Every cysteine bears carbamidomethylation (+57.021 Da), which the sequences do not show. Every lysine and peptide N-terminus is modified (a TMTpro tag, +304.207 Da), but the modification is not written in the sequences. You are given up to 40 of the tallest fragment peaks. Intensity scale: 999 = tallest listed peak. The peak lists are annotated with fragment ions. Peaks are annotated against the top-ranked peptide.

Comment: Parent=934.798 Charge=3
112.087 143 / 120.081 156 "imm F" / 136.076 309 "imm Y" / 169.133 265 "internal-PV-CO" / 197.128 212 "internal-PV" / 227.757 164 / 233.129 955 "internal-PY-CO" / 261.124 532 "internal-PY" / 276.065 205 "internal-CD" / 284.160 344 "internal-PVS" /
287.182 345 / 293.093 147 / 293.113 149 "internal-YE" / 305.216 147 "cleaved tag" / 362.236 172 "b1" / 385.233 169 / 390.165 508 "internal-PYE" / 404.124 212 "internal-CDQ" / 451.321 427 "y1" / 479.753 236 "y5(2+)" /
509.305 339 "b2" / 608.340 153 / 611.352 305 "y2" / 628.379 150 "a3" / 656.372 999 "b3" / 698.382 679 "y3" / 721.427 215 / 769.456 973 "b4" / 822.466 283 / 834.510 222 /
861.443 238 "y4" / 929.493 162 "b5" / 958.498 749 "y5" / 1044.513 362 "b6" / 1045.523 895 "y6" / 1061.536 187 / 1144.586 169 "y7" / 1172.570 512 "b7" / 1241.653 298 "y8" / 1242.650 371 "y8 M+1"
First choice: GFFICDQPYEPVSPYSCK (99%)
PTMs: only the fixed ones
Molecular formula: C116[13C]14H190N24[15N]4O36S2
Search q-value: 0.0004
Source protein: Bifunctional glutamate/proline--tRNA ligase (EPRS1, P07814)
Protein's organism: Homo sapiens
Precursor neutral mass: 2801.372 Da
Residues the ladder does not order: P8-E10

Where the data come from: The sample was prepared from Homo sapiens. Recorded for this sample: material: cells. Cleaved with trypsin. Fragmentation | HCD.